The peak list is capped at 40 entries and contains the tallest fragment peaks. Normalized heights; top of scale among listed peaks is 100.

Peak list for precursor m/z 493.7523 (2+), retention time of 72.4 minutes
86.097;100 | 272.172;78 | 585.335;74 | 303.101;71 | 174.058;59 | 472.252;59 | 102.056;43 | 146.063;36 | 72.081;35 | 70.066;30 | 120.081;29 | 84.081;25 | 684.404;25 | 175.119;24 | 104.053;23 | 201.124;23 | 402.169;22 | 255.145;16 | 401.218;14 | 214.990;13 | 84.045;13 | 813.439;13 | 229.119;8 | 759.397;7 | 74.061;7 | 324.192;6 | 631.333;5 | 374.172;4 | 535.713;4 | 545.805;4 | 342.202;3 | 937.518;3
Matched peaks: P immonium (70.066) | V immonium (72.081) | E-H2O immonium (84.045) | L/I immonium (86.097) | E immonium (102.056) | M immonium (104.053) | a1 (146.063) | b1 (174.058) | y1 (175.119) | int(EV-CO) (201.124) | int(EV) (229.119) | y2-NH3 (255.145) | y2 (272.172) | b2 (303.101) | int(EVL-H2O) (324.192) | int(EVL) (342.202) | a3 (374.172) | y3 (401.218) | b3 (402.169) | y4 (472.252) | y5 (585.335) | y6 (684.404) | y7 (813.439)
Proposed sequence: (+42.01)-MEVLAEPR (prob. 99%)
Elemental formula: C42H71N11O14S
Precursor mass error: -0.2 ppm
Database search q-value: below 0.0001
Organism: Mus musculus
Precursor neutral mass: 985.490 Da
Residues whose order the peaks leave open: none

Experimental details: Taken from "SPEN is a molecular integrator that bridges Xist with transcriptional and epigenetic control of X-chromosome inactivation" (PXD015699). The sample was obtained from Mus musculus. Sample conditions: material: nuclear extract; extract: GFP-trap immunoprecipitate. The digest was prepared with trypsin. Tandem mass spectra were obtained on Q Exactive HF-X by means of HCD fragmentation.